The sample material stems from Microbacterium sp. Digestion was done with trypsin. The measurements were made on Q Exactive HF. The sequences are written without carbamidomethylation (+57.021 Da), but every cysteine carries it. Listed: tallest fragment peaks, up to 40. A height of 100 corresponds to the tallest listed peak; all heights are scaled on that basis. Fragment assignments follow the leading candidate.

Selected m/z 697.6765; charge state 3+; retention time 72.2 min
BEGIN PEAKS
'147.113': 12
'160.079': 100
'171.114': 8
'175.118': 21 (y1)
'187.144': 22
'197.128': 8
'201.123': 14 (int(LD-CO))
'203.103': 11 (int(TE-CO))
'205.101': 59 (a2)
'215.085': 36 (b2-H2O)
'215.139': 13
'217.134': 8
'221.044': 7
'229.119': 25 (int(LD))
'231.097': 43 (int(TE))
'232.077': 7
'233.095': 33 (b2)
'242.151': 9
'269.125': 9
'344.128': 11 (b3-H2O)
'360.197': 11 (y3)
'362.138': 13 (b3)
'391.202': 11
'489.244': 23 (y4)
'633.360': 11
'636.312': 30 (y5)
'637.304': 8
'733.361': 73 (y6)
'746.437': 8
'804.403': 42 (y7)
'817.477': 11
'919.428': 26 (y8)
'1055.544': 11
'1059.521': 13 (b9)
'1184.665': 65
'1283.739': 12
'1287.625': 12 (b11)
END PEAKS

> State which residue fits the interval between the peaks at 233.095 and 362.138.
The separation is 129.043, consistent with glutamate (E) at residue mass 129.043.

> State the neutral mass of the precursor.
A neutral mass of 2090.008 Da follows from (m/z − 1.00728) × 3.

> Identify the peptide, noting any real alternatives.
* MTELLDRAEIDAPFENAR, probability 99%

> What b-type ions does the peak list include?
b2, b3, b9 and b11.